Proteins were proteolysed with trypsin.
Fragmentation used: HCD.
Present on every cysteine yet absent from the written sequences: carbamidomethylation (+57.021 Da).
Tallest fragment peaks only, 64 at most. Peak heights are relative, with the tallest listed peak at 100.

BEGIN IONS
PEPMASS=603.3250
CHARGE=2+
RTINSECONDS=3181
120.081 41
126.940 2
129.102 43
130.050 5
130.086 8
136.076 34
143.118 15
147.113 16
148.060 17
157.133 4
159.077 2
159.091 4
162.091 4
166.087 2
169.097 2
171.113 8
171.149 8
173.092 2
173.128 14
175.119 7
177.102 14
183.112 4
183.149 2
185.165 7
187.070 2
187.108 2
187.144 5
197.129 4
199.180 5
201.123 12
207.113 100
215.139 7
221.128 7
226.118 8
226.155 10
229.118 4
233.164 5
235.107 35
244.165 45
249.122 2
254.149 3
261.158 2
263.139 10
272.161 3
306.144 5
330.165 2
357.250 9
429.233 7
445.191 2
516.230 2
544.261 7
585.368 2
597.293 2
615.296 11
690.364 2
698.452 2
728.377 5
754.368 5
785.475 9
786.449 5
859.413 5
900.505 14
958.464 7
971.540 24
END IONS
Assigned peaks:
  147.113 y1
  244.165 y2
  357.250 y3
  785.475 y7
  900.505 y8
  971.540 y9
  235.107 b2
  306.144 b3
  129.102 y1-H2O
  130.086 y1-NH3
  226.155 y2-H2O
  207.113 a2
  159.077 int. AD-CO
  173.128 int. SL-CO
  183.112 int. SL-H2O
  187.070 int. AD
  201.123 int. SL
  229.118 int. EV
  330.165 int. SLE
  429.233 int. SLEV
  445.191 int. DSLE
  120.081 imm(F)
Top candidate: SFADSLEVIPK (99%)
Molecular formula: C55H88N12O18 | Theoretical neutral mass: 1204.6340 Da | Mass error: +1.2 ppm | Explained intensity: 61% | Backbone bonds with an ion: 6 of 10 | Observed mass: 1204.635 Da | Residues whose order the peaks leave open: S1-F2, S5-V8